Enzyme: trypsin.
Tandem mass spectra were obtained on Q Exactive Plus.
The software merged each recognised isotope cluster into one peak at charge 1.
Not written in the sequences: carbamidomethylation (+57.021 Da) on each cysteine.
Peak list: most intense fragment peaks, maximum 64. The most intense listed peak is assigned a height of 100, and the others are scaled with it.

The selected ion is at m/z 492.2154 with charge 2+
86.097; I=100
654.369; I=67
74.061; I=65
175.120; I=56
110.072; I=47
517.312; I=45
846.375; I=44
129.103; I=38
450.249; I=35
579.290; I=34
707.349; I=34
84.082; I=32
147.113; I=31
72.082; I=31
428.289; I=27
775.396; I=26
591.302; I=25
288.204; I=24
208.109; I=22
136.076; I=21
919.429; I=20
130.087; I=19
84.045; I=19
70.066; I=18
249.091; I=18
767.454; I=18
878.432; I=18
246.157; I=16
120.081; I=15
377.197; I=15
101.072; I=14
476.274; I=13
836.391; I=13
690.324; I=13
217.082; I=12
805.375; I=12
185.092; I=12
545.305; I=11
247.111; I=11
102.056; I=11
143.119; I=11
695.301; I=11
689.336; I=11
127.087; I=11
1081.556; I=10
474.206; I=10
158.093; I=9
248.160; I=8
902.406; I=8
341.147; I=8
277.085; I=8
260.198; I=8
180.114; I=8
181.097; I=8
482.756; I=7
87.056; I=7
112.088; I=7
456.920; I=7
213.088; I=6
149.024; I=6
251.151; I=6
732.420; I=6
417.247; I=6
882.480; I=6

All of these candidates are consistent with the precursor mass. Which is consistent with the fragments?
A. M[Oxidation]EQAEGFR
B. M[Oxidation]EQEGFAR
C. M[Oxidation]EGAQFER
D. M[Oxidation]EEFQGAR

M[Oxidation]EQEGFAR, labeled B. Per candidate, the matched b and y ions number 5 for A, 7 for B, 5 for C and 5 for D.

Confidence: 99%
Interpreted peaks: 84.045 immonium E-18 | 101.072 immonium Q | 102.056 immonium E | 112.088 immonium R-17 | 120.081 immonium F | 158.093 y1-17 | 175.120 y1 | 213.088 b2-64 | 246.157 y2 | 249.091 a2 | 277.085 b2 | 341.147 b3-64 | 450.249 y4 | 579.290 y5 | 689.336 y6-18 | 690.324 y6-17 | 707.349 y6 | 836.391 y7